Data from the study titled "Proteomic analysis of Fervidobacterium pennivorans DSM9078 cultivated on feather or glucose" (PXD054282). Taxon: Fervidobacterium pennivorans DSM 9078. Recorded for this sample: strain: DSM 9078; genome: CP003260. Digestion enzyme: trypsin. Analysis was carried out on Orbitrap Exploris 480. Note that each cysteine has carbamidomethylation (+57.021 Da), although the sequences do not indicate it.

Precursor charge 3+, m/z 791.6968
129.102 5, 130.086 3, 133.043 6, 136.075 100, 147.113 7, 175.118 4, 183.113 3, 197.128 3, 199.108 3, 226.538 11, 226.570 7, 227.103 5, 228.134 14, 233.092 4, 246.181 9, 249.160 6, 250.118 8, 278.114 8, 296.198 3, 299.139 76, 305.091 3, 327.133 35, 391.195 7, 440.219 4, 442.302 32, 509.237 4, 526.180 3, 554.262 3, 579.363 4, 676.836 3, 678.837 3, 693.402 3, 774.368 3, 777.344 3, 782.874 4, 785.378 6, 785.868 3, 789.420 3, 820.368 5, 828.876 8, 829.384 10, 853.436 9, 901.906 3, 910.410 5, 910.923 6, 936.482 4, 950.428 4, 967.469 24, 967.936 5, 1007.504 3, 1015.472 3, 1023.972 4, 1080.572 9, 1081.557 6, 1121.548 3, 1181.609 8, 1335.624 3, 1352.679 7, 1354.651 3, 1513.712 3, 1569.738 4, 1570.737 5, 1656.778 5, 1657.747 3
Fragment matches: immonium Y = 136.075, a2 = 299.139, b2 = 327.133, y4 = 442.302, y8 = 967.469, internal LN = 228.134, y15++ 13C = 829.384, y9 = 1080.572, y7 = 853.436, y2 = 246.181, y15++ = 828.876, y10 = 1181.609, internal NY-CO = 250.118, internal NY = 278.114, y12 = 1352.679, y1 = 147.113, internal YLN = 391.195, y14++ = 785.378, immonium C(cam) = 133.043, y1-H2O = 129.102, y16++ = 910.410, y14 13C = 1570.737, y15-NH3++ = 820.368, y15 = 1656.778, b3 = 440.219, y14 = 1569.738, y5 = 579.363, y18++ = 1023.972, internal PVV = 296.198, y1-NH3 = 130.086, internal PV = 197.128, y18-NH3++ = 1015.472, b4 = 554.262, y6 = 693.402, y12++ = 676.836, y16-NH3++ = 901.906, internal SGC = 305.091, y12-NH3 = 1335.624, internal NCNH = 526.180
ID: YYLNYSGCGNTLNCNHPVVK
Assignment confidence: almost certain
Calculated mass: 2372.0678 Da; Mass error: +0.3 ppm; Share of listed intensity explained: 81%; Bonds covered: 15 of 19; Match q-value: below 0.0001; Protein match: Glycogen debranching enzyme GlgX (Ferpe_0213, H9UA21); Organism: Fervidobacterium pennivorans